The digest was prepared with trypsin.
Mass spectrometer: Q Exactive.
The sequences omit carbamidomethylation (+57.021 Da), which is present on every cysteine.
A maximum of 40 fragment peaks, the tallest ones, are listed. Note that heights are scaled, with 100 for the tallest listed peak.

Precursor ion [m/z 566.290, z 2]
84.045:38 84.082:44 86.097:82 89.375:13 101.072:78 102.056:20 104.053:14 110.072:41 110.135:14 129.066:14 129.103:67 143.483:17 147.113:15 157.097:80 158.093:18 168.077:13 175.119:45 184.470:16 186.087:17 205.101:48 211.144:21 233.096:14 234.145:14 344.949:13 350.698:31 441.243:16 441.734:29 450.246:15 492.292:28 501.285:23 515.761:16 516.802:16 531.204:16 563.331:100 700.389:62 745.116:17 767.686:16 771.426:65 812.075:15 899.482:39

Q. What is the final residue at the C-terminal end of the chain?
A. Arginine, written R.

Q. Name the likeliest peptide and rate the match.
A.
* TMQAHAAVFR | 99%

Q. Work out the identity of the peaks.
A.
y1: 175.119
y4: 492.292
y5: 563.331
y6: 700.389
y6²⁺: 350.698
y7: 771.426
y8: 899.482
y8²⁺: 450.246
y9²⁺: 515.761
b2: 233.096
y1-NH3: 158.093
y8-NH3²⁺: 441.734
a2: 205.101
imm. Q-NH3: 84.045
imm. Q: 101.072
imm. M: 104.053
imm. H: 110.072

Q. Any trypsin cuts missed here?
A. It has none.

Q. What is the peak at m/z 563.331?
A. The peak at m/z 563.331 is y5: the last 5 residues (AAVFR), charge 1+.

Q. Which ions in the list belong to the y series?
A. y1, y4, y5, y6, y7, y8 and y9.